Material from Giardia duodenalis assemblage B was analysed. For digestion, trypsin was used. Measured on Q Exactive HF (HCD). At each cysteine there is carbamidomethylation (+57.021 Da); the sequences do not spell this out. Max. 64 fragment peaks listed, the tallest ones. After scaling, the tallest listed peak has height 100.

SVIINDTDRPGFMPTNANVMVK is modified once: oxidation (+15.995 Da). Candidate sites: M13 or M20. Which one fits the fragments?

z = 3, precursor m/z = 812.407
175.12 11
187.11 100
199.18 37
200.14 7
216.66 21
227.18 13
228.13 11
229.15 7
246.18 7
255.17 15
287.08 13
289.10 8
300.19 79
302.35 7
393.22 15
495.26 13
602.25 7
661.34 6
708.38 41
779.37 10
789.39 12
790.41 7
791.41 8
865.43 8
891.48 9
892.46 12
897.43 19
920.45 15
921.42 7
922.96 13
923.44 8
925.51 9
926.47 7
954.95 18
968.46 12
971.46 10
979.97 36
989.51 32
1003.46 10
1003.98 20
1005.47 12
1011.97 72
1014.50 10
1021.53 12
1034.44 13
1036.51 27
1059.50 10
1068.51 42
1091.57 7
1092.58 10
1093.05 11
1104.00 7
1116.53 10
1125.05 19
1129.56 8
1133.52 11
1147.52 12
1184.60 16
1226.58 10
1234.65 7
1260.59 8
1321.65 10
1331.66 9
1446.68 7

ion(s): y3 at 393.22, y9 2+ at 495.26 and y9 at 989.51 | fits: M20 | does not fit: M13. The answer is M20, corresponding to SVIINDTDRPGFMPTNANVM[+15.9949]VK.

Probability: 0.99
Interpreted peaks: 246.18: y2 | 393.22: y3 | 791.41: y7 | 892.46: y8 | 989.51: y9 | 495.26: y9 2+ | 789.39: y14 2+ | 897.43: y16 2+ | 954.95: y17 2+ | 1011.97: y18 2+ | 1068.51: y19 2+ | 1125.05: y20 2+ | 187.11: b2 | 300.19: b3 | 1446.68: b13 | 229.15: y2-NH3 | 925.51: y9-CH4SO | 922.96: y17-CH4SO 2+ | 979.97: y18-CH4SO 2+ | 1003.46: y18-NH3 2+ | 1036.51: y19-CH4SO 2+ | 1059.50: y19-H2O 2+ | 1093.05: y20-CH4SO 2+ | 1116.53: y20-NH3 2+ | 199.18: int II-CO | 200.14: int IN-CO | 227.18: int II | 228.13: int IN